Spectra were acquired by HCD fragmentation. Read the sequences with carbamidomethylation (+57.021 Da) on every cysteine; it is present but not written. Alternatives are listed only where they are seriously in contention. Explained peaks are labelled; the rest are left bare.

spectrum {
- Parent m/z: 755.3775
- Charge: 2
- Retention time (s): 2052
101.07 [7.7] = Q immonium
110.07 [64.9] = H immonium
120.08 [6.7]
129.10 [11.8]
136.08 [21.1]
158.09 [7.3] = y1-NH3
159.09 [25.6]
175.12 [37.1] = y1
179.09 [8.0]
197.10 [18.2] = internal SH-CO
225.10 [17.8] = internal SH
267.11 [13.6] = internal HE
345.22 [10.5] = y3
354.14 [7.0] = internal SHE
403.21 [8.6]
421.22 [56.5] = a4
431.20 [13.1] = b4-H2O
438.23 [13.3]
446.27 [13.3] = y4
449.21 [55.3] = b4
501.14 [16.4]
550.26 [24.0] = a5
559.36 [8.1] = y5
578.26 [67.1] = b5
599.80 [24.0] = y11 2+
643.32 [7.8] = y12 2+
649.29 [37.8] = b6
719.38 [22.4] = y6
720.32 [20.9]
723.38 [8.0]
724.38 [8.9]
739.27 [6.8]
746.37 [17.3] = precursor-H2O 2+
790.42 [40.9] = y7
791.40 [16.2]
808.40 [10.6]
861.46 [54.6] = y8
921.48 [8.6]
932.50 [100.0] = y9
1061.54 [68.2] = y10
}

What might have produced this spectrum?
[Gln->pyro-Glu]-QISHEAAACITGLR - very high, 99%

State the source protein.
ATP-dependent RNA helicase A (DHX9, Q08211), residues 1091 to 1104.

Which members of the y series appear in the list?
y1, y3, y4, y5, y6, y7, y8, y9, y10, y11 and y12.

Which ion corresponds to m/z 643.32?
Assignment for m/z 643.32: y12 2+, i.e. the last 12 residues (SHEAAACITGLR), charge 2+.

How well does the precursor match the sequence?
The calculated m/z comes out at 755.3776, for an error of -0.1 ppm.